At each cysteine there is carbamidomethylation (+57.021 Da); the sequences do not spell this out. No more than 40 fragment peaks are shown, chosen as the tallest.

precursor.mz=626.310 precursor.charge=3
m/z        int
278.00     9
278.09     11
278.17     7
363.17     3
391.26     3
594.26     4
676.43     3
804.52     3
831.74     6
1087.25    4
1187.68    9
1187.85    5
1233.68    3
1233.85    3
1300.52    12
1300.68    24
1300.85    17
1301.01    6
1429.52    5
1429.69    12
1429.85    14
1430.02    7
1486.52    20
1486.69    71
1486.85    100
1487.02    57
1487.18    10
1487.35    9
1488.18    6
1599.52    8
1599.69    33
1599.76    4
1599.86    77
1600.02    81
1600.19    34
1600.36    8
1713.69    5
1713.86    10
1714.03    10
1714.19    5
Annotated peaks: 1187.68 -> y10; 594.26 -> y10²⁺; 1300.68 -> y11; 1429.85 -> y12; 1486.85 -> y13; 1600.02 -> y14; 1714.03 -> y15; 278.09 -> b2; 391.26 -> b3; 363.17 -> a3
Matches: {"YNIGEIDDIDNLGNRR": "strong"}
Mods: none | Molecular formula: C78H125N25O29 | Monoisotopic mass: 1875.9075 Da | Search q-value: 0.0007 | Protein: DNA-directed RNA polymerase subunit beta (rpoB, Q6MRX6)

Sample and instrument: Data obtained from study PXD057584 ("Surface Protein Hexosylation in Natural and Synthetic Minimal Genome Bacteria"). Species in the dataset: Mycoplasmoides genitalium G37 and Mycoplasma mycoides subsp. capri str. GM12. The sample: strain: JCVI-Syn3A; material: membrane-enriched cell fraction; genotype: synthetic minimal genome; medium: SP4 medium with 3 mg/mL maltose; time: stationary phase; extract: trypsin/Lys-C digest, C18 cleanup. Peptides were generated by digestion with trypsin. For these measurements the instrument was LTQ Orbitrap Velos Pro. Expect fragment mass errors of up to 0.5 m/z.